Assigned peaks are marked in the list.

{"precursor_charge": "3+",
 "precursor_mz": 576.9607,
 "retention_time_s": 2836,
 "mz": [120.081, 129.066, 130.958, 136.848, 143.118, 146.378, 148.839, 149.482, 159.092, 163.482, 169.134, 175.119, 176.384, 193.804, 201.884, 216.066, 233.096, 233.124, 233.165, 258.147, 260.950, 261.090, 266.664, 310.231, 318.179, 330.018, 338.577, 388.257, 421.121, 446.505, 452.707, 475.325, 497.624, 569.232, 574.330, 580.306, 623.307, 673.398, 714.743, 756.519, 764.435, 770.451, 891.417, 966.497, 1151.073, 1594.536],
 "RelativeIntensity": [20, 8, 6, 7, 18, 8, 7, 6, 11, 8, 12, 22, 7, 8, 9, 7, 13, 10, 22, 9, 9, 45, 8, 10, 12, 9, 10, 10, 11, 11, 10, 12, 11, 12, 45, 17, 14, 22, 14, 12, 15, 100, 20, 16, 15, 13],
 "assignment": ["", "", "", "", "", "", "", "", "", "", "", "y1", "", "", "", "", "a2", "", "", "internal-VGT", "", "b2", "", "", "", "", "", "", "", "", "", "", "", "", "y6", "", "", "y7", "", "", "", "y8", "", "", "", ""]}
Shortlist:
1. MELQSGQNAPVGTGALR	90%
Precursor error: -1.3 ppm; Intensity explained: 36%; Backbone bonds with an ion: 5 of 16; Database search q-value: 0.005; Source protein: TerD domain-containing protein (THSYN_05190, A0A2K8U488); Protein's organism: Candidatus Thiodictyon; Neutral mass: 1727.860 Da; Residues the ladder does not order: M1-E2, L3-A9, G12-L16

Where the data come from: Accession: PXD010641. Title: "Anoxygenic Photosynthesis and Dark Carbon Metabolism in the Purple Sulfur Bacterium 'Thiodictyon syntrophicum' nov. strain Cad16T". Material from Candidatus Thiodictyon syntrophicum str. Cad16 was analysed. Digest: trypsin. MS2 spectra: HCD, acquired on Q Exactive.